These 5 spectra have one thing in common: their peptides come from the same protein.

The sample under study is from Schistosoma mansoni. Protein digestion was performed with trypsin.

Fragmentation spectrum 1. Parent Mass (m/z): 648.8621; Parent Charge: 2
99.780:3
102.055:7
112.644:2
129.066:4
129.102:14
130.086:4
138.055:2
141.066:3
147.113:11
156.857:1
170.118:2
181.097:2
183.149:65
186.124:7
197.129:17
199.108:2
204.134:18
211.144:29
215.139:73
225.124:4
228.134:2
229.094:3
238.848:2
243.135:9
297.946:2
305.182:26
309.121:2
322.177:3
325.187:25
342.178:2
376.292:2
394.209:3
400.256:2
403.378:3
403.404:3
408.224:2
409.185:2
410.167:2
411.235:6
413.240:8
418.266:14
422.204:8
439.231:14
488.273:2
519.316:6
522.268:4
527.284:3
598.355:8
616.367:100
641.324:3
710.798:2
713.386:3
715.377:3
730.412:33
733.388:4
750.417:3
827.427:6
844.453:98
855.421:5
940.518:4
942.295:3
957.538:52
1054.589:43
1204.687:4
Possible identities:
- ELPLNNPTLTGK (prob. 99%)
Marked peaks:
ion	m/z
a1	102.055
y1-H2O	129.102
y1-NH3	130.086
y1	147.113
int(PT-H2O)	181.097
int(LP-CO)	183.149
y2-H2O	186.124
int(PT)	199.108
y2	204.134
int(LP)	211.144
a2	215.139
b2-H2O	225.124
int(LN)	228.134
int(NN)	229.094
b2	243.135
y3	305.182
b3-H2O	322.177
int(PLN)	325.187
int(LNN)	342.178
y4-H2O	400.256
int(PTLT)	413.240
y4	418.266
int(PLNN)	439.231
y5	519.316
y6-H2O	598.355
y6	616.367
y7-NH3	713.386
y7	730.412
y8-NH3	827.427
y8	844.453
y9-NH3	940.518
y9	957.538
y10	1054.589

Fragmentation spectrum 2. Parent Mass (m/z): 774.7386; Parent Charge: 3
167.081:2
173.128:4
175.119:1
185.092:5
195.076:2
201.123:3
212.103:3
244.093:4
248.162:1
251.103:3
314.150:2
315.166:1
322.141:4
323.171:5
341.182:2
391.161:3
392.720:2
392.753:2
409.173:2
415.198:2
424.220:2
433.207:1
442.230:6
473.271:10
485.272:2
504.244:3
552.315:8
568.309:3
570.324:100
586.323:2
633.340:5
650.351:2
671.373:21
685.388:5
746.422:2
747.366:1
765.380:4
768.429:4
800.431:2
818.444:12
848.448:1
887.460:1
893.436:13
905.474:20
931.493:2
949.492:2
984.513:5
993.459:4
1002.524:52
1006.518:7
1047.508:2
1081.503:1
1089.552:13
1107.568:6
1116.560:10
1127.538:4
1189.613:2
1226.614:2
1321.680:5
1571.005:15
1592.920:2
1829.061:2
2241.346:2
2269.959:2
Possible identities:
- SAYSLKDQLTVNPSFTPPGATK (prob. 99%)
Marked peaks:
ion	m/z
int(PS-H2O)	167.081
int(SL-CO)	173.128
int(PS)	185.092
int(SL)	201.123
int(NP)	212.103
int(DQ)	244.093
y2	248.162
int(YS)	251.103
int(TVN)	315.166
b3	322.141
int(PPGA)	323.171
b4-H2O	391.161
b4	409.173
int(PPGAT)	424.220
int(PSFT)	433.207
y5	473.271
int(LKDQ)	485.272
b5-H2O	504.244
y6-H2O	552.315
y6	570.324
b6	650.351
y7	671.373
b7-H2O	747.366
b7	765.380
y8-H2O	800.431
y8	818.444
y9-H2O	887.460
b8	893.436
y9	905.474
y10-H2O	984.513
y10	1002.524
b9	1006.518
b10-H2O	1089.552
b10	1107.568
y11	1116.560
b11-NH3	1189.613

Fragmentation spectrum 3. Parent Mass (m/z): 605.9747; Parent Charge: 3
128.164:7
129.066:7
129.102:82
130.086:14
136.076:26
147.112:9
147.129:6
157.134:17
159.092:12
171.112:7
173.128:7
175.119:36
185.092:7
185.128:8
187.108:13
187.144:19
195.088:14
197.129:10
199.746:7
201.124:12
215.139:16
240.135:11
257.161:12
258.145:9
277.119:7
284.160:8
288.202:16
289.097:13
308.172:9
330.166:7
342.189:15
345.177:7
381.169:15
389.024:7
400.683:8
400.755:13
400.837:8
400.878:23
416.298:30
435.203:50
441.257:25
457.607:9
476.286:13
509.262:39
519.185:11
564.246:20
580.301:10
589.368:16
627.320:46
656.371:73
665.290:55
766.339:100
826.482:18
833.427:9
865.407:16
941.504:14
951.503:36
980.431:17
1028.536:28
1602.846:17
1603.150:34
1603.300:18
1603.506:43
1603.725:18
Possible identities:
- KWGHLTLDVTTEC(+57.02)QK (prob. 99%)
Marked peaks:
ion	m/z
y1-H2O	129.102
y1-NH3	130.086
y1	147.112
imm(W)	159.092
y2-H2O	257.161
y2-NH3	258.145
int(GHL)	308.172
int(TLD)	330.166
int(WGH)	381.169
y3	435.203
b4	509.262
int(TEC(+57.02)Q)	519.185
y4	564.246
y5	665.290
y6	766.339
y7	865.407
b8	951.503
y8	980.431

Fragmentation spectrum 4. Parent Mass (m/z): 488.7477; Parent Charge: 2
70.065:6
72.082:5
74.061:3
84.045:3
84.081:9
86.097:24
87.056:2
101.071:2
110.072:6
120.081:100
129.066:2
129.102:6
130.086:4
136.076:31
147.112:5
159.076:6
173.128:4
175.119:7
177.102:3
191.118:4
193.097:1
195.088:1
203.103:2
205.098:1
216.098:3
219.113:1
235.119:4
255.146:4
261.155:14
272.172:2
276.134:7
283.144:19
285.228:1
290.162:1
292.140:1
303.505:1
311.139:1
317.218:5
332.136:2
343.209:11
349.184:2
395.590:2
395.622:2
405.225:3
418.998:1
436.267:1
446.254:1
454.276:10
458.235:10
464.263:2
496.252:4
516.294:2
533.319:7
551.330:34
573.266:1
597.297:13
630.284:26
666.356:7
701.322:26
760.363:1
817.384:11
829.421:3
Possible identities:
- FYDPHGLK (prob. 99%)
Marked peaks:
ion	m/z
imm(P)	70.065
imm(K-NH3)	84.081
imm(L/I)	86.097
imm(H)	110.072
imm(F)	120.081
y1-H2O	129.102
y1-NH3	130.086
imm(Y)	136.076
y1	147.112
int(HG)	195.088
int(PH)	235.119
a2	283.144
int(PHG)	292.140
b2	311.139
y3	317.218
int(PHGL)	405.225
y4-H2O	436.267
y4	454.276
y5	551.330
y6	666.356
y7	829.421

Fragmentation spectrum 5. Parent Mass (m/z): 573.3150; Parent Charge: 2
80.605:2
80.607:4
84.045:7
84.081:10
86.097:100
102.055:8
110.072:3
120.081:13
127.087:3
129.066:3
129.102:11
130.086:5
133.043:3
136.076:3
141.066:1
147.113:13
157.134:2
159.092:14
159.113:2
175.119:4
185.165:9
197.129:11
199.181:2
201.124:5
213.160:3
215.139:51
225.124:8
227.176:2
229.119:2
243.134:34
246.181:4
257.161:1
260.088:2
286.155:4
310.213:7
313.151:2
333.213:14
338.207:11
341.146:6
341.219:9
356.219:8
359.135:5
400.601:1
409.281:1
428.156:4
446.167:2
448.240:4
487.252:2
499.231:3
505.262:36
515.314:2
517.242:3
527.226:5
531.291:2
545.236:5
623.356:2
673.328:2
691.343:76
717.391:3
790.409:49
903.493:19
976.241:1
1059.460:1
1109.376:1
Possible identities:
- ELIVWGDSVK (prob. 99%)
Marked peaks:
ion	m/z
imm(E-H2O)	84.045
imm(K-NH3)	84.081
imm(L/I)	86.097
a1	102.055
y1-H2O	129.102
y1-NH3	130.086
y1	147.113
imm(W)	159.092
int(IV-CO)	185.165
int(LI-CO)	199.181
int(IV)	213.160
a2	215.139
b2-H2O	225.124
int(LI)	227.176
b2	243.134
y2	246.181
int(GDS)	260.088
int(VW)	286.155
y3	333.213
b3-H2O	338.207
b3	356.219
int(WGD)	359.135
int(WGDS)	446.167
y4	448.240
y5-H2O	487.252
y5	505.262
b5-H2O	623.356
y6-H2O	673.328
y6	691.343
y7	790.409
y8	903.493

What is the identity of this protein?
Glycogen debranching enzyme (A0A3Q0KC14).